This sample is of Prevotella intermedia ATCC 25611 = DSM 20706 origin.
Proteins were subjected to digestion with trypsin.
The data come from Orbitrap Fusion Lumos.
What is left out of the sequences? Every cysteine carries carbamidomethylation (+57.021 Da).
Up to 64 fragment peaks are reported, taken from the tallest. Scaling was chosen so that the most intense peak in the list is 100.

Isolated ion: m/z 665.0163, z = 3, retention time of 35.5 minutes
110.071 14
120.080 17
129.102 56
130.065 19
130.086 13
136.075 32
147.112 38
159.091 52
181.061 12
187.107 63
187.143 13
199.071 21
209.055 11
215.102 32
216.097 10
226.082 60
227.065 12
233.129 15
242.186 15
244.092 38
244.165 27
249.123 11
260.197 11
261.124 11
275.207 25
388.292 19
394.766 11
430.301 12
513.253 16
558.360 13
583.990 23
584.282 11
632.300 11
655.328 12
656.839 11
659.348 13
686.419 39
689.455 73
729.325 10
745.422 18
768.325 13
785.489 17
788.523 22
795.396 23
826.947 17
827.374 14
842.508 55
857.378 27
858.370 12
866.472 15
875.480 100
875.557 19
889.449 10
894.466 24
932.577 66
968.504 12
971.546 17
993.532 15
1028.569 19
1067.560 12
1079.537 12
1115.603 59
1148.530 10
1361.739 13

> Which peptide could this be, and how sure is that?
ENPYKENWGSVSTILKK
How sure: very high
Lower-ranked matches: n/a

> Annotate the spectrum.
y1-H2O at 129.102, y1-NH3 at 130.086, immonium Y at 136.075, y1 at 147.112, immonium W at 159.091, int. SV at 187.107, a2 at 216.097, b2-H2O at 226.082, b2-NH3 at 227.065, int. PY-CO at 233.129, int. LK at 242.186, b2 at 244.092, int. PY at 261.124, y2 at 275.207, y3 at 388.292, y7++ at 394.766, y15+++ at 583.990, b5 at 632.300, parent-NH3+++ at 659.348, y6 at 689.455, y13++ at 745.422, y7 at 788.523, y14++ at 826.947, b7-H2O at 857.378, b7-NH3 at 858.370, y15-H2O++ at 866.472, y15++ at 875.480, y8 at 875.557, y9 at 932.577, y12 at 1361.739
Looks chimeric with: DVSGEGVQQGLLK [z=2] - b2 at 215.102, y2 at 260.197, y4 at 430.301, y5 at 558.360, y6 at 686.419, y7 at 785.489, y8 at 842.508, y9 at 971.546, y10 at 1028.569, y11 at 1115.603